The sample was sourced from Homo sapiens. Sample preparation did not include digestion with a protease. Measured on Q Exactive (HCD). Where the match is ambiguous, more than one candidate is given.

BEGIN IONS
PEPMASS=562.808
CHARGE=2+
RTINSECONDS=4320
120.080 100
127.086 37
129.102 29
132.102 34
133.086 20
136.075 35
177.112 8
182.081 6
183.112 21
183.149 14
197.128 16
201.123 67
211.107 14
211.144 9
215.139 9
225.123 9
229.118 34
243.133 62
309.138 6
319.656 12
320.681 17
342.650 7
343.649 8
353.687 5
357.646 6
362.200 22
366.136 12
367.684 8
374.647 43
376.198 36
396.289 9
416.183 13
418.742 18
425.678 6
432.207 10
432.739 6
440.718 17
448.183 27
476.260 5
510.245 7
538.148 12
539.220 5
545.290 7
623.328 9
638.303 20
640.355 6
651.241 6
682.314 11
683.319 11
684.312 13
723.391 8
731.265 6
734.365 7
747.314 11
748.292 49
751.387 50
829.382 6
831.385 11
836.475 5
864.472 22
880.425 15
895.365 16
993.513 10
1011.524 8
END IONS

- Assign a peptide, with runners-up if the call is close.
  {"LPQHFQLEL": "99%"}

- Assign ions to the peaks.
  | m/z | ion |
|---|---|
| 132.102 | y1 |
| 1011.524 | y8 |
| 211.144 | b2 |
| 476.260 | b4 |
| 623.328 | b5 |
| 751.387 | b6 |
| 376.198 | b6^2 |
| 864.472 | b7 |
| 432.739 | b7^2 |
| 993.513 | b8 |
| 243.133 | y2-H2O |
| 734.365 | b6-NH3 |
| 367.684 | b6-NH3^2 |
| 183.149 | a2 |
| 723.391 | a6 |
| 836.475 | a7 |
| 510.245 | internal PQHF |
| 638.303 | internal PQHFQ |
| 120.080 | imm F |

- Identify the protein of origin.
  EEF1A lysine methyltransferase 3 (EEF1AKMT3, Q96AZ1), residues 196 to 204.

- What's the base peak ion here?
  The peak at m/z 120.080 belongs to imm F, i.e. the immonium ion of phenylalanine.

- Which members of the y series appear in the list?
  y1 and y8.